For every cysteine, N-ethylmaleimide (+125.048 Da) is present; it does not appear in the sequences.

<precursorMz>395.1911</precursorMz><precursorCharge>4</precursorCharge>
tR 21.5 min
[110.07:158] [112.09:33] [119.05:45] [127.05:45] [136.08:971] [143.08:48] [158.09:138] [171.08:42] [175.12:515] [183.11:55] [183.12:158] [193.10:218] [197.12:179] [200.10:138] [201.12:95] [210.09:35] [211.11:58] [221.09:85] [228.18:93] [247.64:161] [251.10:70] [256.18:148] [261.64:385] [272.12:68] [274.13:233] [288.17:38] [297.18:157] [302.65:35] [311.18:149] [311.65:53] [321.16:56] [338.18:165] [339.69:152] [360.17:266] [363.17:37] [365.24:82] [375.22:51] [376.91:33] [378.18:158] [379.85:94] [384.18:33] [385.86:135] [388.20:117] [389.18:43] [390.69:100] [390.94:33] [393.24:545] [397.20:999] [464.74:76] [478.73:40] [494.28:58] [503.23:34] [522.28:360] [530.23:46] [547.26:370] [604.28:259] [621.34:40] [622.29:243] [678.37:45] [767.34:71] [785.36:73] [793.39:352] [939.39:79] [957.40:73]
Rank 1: RVHEVGDYGST[-18.0106]GYR
Estimated confidence: 55%
Close rivals: RVHEVGDYGS[-18.0106]TGYR (prob. 35%)
The site of the modification is ambiguous.
What each peak is (top candidate):
mz,ion
110.07,immonium H
112.09,immonium R-NH3
136.08,immonium Y
143.08,ST[-18.0106]-CO internal
158.09,y1-NH3
171.08,ST[-18.0106] internal
175.12,y1
193.10,YG-CO internal
197.12,b3++
221.09,YG internal
228.18,a2
256.18,b2
261.64,b4++
272.12,VGD internal
274.13,y5-H2O++
302.65,y6-H2O++
311.18,b5++
311.65,y6++
321.16,y2-NH3
338.18,y2
339.69,b6++
365.24,a3
375.22,b3-H2O
378.18,y3-NH3
384.18,y7-H2O++
388.20,b7-H2O++
390.69,precursor-H2O++++
390.94,precursor-H2O++++ isotope
393.24,b3
397.20,b7++
478.73,b8++
494.28,a4
522.28,b4
547.26,y5-H2O
604.28,y6-H2O
621.34,b5
622.29,y6
678.37,b6
767.34,y7-H2O
785.36,y7
793.39,b7
939.39,y9-H2O
957.40,y9

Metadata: Organisms in this study: Yarrowia lipolytica and Rhodotorula toruloides. Experimental condition: strain: IFO0880; material: cells; method: label-free data-dependent acquisition, Orbitrap Fusion Lumos. For digestion, trypsin was used. Fragmented using HCD.